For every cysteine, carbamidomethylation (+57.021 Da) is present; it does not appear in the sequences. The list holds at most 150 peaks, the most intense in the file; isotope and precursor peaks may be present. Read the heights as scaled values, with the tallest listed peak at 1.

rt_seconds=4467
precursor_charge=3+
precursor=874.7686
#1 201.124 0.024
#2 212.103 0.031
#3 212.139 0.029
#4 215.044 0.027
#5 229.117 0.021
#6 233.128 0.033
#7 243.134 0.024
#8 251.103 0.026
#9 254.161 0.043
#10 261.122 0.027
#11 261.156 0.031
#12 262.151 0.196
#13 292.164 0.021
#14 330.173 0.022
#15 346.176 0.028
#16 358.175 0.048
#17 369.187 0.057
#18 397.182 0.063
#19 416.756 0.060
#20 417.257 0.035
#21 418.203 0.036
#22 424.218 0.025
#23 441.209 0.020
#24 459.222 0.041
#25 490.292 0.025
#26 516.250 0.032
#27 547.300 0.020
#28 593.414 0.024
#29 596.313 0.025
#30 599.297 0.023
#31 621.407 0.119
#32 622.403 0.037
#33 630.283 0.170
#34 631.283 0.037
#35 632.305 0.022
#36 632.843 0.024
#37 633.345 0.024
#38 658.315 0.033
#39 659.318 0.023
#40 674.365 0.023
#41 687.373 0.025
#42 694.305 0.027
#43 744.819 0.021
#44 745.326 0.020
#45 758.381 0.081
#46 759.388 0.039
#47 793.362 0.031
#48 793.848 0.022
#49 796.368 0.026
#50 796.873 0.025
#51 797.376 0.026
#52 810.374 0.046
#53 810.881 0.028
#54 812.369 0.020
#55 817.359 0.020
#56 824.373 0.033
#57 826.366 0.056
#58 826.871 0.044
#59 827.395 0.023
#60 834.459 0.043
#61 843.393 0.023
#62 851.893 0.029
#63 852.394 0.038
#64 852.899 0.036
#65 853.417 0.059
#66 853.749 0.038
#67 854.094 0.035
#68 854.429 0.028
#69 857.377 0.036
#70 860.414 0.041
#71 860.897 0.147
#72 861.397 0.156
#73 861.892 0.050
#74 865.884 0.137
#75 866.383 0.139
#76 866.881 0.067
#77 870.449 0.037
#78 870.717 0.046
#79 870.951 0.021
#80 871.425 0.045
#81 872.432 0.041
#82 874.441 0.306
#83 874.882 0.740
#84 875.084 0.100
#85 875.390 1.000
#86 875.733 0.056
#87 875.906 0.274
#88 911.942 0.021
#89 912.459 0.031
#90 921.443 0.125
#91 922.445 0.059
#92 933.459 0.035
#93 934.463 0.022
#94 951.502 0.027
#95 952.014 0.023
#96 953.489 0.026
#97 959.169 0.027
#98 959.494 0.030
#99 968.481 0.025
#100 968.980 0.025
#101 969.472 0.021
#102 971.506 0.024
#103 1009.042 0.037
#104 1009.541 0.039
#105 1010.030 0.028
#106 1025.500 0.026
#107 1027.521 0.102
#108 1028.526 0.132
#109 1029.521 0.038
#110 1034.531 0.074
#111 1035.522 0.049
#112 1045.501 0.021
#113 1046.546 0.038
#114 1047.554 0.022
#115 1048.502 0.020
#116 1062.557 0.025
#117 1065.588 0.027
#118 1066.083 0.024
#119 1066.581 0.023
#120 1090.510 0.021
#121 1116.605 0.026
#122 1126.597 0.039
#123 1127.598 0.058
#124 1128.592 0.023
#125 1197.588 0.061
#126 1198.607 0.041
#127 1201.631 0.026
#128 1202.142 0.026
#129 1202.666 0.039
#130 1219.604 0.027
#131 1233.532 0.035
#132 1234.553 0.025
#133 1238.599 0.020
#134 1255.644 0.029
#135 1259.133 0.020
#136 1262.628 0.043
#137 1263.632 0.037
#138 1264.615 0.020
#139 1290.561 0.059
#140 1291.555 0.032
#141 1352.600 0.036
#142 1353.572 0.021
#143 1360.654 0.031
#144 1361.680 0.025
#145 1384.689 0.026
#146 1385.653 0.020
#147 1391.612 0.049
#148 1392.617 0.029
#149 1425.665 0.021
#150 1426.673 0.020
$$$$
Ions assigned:
y3 +NER: 418.203
y5 +PD: 630.283
y6 +K: 758.381
y7 +Y: 921.443
y8 +L: 1034.531
y9 +Y: 1197.588
y9²⁺: 599.297
y10 +Y: 1360.654
b7: 687.373
b8 +F: 834.459
b10 +ID: 1062.557
b11²⁺ +E: 596.313
b12 +A: 1262.628
y21-H2O²⁺: 1238.599
y5 M+1: 631.283
y6 M+1: 759.388
y7 M+1: 922.445
b12 M+1: 1263.632
Best hit: KAM[Oxidation]GGLLFIDEAYYLYKPDNER
Estimated confidence: very strong
Other candidates: none found
Mods: oxidation on M3 | Chemical formula: C120H180N28O36S | Error: +0.2 ppm | Share of listed intensity explained: 12% | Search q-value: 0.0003 | Taxon: Ectocarpus siliculosus | Order taken from the database: K1-L7, I9-D10, P18-D19, N20-R22
Another precursor seems to contribute: YSIEQVGVNVSFYGGK, charge 2, m/z 873.94; its peaks: b2 251.103, y3 261.156, y4 424.218, y6 658.315, y8 871.425, y10 1027.521

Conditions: Sampled organism(s): Ectocarpus siliculosus. The sample: strain: Ec32; material: histones from isolated nuclei; extract: acid-extracted histones, SDS-PAGE gel band, protease digest. The digest was prepared with trypsin. Instrument used: Q Exactive HF-X. Fragmentation used: HCD.